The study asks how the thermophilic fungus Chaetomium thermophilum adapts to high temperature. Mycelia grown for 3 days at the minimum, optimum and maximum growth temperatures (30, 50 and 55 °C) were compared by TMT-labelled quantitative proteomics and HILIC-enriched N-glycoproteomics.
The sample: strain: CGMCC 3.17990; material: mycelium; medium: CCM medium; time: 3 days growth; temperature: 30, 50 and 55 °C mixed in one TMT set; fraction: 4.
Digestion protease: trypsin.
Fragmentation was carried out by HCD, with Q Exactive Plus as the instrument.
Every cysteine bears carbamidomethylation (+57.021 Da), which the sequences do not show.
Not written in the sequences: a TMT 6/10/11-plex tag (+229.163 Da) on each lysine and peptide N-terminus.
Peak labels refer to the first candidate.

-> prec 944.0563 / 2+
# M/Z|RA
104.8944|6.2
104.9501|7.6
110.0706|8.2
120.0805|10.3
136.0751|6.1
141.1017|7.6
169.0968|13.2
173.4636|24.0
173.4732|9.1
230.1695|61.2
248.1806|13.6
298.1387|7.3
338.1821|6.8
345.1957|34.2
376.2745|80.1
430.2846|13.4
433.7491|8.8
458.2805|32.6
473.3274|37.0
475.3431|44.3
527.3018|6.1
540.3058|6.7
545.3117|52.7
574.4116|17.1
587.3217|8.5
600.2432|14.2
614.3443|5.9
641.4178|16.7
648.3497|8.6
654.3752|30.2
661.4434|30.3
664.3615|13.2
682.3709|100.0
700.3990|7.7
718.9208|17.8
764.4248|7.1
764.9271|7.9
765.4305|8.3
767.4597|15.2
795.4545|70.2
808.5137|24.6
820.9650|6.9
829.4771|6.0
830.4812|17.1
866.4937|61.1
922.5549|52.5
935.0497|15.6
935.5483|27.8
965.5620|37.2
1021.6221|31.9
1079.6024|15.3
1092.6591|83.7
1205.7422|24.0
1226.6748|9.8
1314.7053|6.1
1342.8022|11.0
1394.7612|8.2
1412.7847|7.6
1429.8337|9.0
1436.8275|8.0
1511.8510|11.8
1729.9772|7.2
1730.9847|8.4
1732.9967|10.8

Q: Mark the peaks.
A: 376.2745 [y1 +K]; 475.3431 [y2 +V]; 574.4116 [y3 +V]; 661.4434 [y4 +S]; 808.5137 [y5 +F]; 922.5549 [y6 +N]; 1021.6221 [y7 +V]; 1092.6591 [y8 +A]; 1205.7422 [y9 +I]; 1342.8022 [y10 +H]; 1429.8337 [y11 +S]; 345.1957 [b1 +D]; 458.2805 [b2 +L]; 545.3117 [b3 +S]; 682.3709 [b4 +H]; 795.4545 [b5 +I]; 866.4937 [b6 +A]; 433.7491 [b6 2+]; 965.5620 [b7 +V]; 1079.6024 [b8 +N]; 540.3058 [b8 2+]; 1226.6748 [b9 +F]; 1511.8510 [b12 +SVV]; 527.3018 [b3-H2O]; 664.3615 [b4-H2O]; 648.3497 [b10-H2O 2+]; 1394.7612 [b11-H2O]; 430.2846 [a2]; 654.3752 [a4]; 767.4597 [a5]; 935.0497 [parent-H2O 2+]; 935.5483 [parent-NH3 2+]; 338.1821 [int(LSH)]; 110.0706 [immonium H]; 120.0805 [immonium F]; 230.1695 [whole tag]

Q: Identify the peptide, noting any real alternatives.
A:
#1 DLSHIAVNFSVVK	near certain, 99%